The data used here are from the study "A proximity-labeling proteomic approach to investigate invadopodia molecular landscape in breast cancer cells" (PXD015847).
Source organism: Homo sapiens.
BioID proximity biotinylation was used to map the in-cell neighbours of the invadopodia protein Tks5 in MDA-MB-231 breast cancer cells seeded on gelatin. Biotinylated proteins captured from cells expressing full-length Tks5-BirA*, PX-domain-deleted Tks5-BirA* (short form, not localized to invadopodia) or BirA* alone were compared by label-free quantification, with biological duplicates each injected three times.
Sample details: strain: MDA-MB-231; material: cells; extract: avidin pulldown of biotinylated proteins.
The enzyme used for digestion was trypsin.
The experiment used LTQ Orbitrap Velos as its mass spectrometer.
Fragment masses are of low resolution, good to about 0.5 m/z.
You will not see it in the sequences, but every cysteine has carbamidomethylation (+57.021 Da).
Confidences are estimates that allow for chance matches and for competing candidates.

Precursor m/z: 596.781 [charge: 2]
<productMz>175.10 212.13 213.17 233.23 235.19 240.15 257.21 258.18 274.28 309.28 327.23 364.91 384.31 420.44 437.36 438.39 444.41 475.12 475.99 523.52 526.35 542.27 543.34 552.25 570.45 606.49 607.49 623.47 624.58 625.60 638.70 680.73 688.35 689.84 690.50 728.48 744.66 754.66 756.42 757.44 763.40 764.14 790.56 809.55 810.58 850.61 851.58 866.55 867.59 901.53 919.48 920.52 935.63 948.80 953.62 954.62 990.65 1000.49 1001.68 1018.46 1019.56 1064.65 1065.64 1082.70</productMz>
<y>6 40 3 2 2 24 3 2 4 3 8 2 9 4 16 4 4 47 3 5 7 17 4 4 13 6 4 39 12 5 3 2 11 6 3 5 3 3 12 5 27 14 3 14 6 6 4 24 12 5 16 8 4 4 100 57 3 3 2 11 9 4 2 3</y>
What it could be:
#1 QE(-18.01)SGWWYVR: medium, 70%
#2 QES(-18.01)GWWYVR: very low, 15%
Measured neutral mass: 1191.547 Da
Peak annotations for the first candidate: 953.62 = y7, 954.62 = y7 isotope, 212.13 = a2, 623.47 = y4, 866.55 = y6, 240.15 = b2, 919.48 = b7, 437.36 = y3, 809.55 = y5, 570.45 = b5, 867.59 = y6 isotope, 756.42 = b6, 624.58 = y4 isotope, 1018.46 = b8, 384.31 = b4, 327.23 = b3, 920.52 = b7 isotope, 810.58 = y5 isotope, 606.49 = y4-NH3, 175.10 = y1, 757.44 = b6 isotope, 901.53 = b7-H2O, 935.63 = y7-H2O, 552.25 = b5-H2O, 438.39 = y3 isotope, 1064.65 = y8, 274.28 = y2, 257.21 = y2-NH3, 309.28 = b3-H2O, 1000.49 = b8-H2O, 1065.64 = y8 isotope